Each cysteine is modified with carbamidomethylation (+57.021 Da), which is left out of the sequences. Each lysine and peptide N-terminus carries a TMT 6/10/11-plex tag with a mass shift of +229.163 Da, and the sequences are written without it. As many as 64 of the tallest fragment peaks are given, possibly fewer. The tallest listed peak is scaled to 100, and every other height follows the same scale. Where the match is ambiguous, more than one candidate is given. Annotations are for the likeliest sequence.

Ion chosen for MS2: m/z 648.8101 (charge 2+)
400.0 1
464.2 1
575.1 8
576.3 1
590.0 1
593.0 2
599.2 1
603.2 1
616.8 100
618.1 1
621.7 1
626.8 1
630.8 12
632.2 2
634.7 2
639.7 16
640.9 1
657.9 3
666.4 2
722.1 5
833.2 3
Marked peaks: nothing assigned
Call: unknown

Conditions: The biological material was derived from Saccharomyces cerevisiae. Yeast proteome changes during the heat shock response were quantified with TMT 2-plex labelling to assess the precision of peptide-level quantitation using multinotch MS3. Each labelled mix combines two conditions, was fractionated by basic-pH reversed-phase chromatography, and was analysed as a series of fractions; three such experiments were run. Experimental condition: run type: fraction series; method: TMT 2-plex, multinotch SPS-MS3, Orbitrap Fusion; fraction: fraction 10. Fragments were measured at unit resolution, so match them within 0.5 m/z.